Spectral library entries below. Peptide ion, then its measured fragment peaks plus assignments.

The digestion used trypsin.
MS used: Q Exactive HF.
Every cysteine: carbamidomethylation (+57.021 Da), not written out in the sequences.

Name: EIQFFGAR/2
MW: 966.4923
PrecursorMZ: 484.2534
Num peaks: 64
69.0704 2
70.0657 11
72.0813 11
84.0447 29 Imm-E-H2O
84.0811 6
85.0109 11
86.0967 86 Imm-L/I
92.0166 12
101.0711 59 Imm-Q
102.0549 8 a(1)
104.0533 4
110.0712 5
112.0870 2 Imm-R-NH3
120.0806 100 Imm-F
129.0657 14 internal GA
129.1018 9
130.0861 4
136.0752 14
141.0659 2
147.1121 10
158.0925 5 y(1)-NH3
169.1333 2
170.1168 6
175.1184 26 y(1)
178.0529 4
197.1277 55
205.0981 2 internal FG
215.1384 74 a(2)
218.1499 3
221.0914 6
225.1225 25 b(2)-H2O
229.1306 2 y(2)-NH3
230.1286 4
231.1121 8
233.1641 62
242.1482 7 internal IQ
243.1316 9 b(2)
246.1553 6 y(2)
248.1390 2
249.1595 2
251.1016 2
258.1446 5
261.1593 6
267.1487 4
276.1584 8
286.1481 6 y(3)-NH3
303.1764 44 y(3)
320.1587 12
325.1849 2
352.1649 2 internal FFG
353.1804 33 b(3)-H2O
354.1833 35
389.2391 8
406.1781 2
433.2154 6 y(4)-NH3
450.2445 49 y(4)
463.1999 5
545.3276 9
580.2850 4 y(5)-NH3
597.3118 54 y(5)
707.3635 2
708.3793 28
709.3434 2
725.3711 38 y(6)
Match confidence: 99%

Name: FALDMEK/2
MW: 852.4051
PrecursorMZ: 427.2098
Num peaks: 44
70.0657 8
72.0813 7
74.0606 2
84.0448 1 Imm-E-H2O
84.0813 8 Imm-K-NH3
86.0968 38 Imm-L/I
104.0531 10 Imm-M
110.0715 3
120.0807 100 Imm-F
129.1022 12 y(1)-H2O
130.0862 5 y(1)-NH3
136.0755 11
147.1124 11 y(1)
157.1331 2 internal AL-CO
175.1195 1
177.1019 2
185.1290 2 internal AL
185.1645 2
187.0887 3
191.1175 24 a(2)
199.1797 2
201.1231 2 internal LD-CO
210.9447 2
219.0803 2
219.1120 9 b(2)
226.1172 1
229.1181 3 internal LD
240.1339 2
249.1597 4
258.1437 5 y(2)-H2O
260.1971 2
261.0894 3 internal ME
272.1709 2
276.1545 5 y(2)
278.1536 2
300.1546 7 internal ALD
349.1881 1
360.1570 2 internal LDM
407.1931 8 y(3)
409.2906 2
522.2210 6 y(4)
577.3000 3
635.3041 8 y(5)
706.3416 5 y(6)
Match confidence: 99%